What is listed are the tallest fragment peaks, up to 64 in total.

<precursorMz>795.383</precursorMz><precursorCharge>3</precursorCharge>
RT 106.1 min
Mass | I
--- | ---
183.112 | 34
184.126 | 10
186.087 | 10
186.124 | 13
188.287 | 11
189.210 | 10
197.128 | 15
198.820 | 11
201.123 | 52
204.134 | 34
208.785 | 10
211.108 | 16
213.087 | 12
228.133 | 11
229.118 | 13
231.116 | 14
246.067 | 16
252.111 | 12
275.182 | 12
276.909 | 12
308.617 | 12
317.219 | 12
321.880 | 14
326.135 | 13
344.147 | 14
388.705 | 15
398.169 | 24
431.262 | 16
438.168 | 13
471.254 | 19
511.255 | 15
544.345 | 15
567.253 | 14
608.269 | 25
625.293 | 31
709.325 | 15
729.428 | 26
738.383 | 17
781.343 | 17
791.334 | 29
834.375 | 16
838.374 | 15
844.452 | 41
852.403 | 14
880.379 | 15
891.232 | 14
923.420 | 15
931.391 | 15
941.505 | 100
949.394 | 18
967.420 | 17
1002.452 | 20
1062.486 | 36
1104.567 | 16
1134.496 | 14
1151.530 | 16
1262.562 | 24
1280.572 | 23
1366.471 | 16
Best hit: EVDVDGGHASIAEYPDGQLNIGK (confident, 99%)
Calculated mass: 2383.1292 Da
Share of listed intensity explained: 60%
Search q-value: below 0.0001
Protein match: Translocation and assembly module TamB C-terminal domain-containing protein (CT0208, Q8KFW2)
Protein positions: 111-133
Organism: Chlorobaculum tepidum
Order taken from the database: E1-V2, V4-A9, I11-A12, G17-Q18, G22-K23
Peaks accounted for:
186.087  internal GQ
186.124  y2-H2O
201.123  a2
204.134  y2
211.108  b2-H2O
213.087  internal PD
228.133  internal LN
229.118  b2
252.111  internal GGH
317.219  y3
326.135  b3-H2O
344.147  b3
398.169  internal PDGQ
431.262  y4
471.254  y9++
544.345  y5
625.293  internal PDGQLN
729.428  y7
791.334  b8-H2O
844.452  y8
880.379  b9
941.505  y9
949.394  b10-H2O
967.420  b10
1062.486  b11-H2O
1104.567  y10
1151.530  b12
1262.562  b13-H2O
1280.572  b13

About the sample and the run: Species: Chlorobaculum tepidum TLS. Sample details: material: whole cell lysate; time: 20 hours post incubation. The digesting enzyme was trypsin. The peptide ions were fragmented by HCD.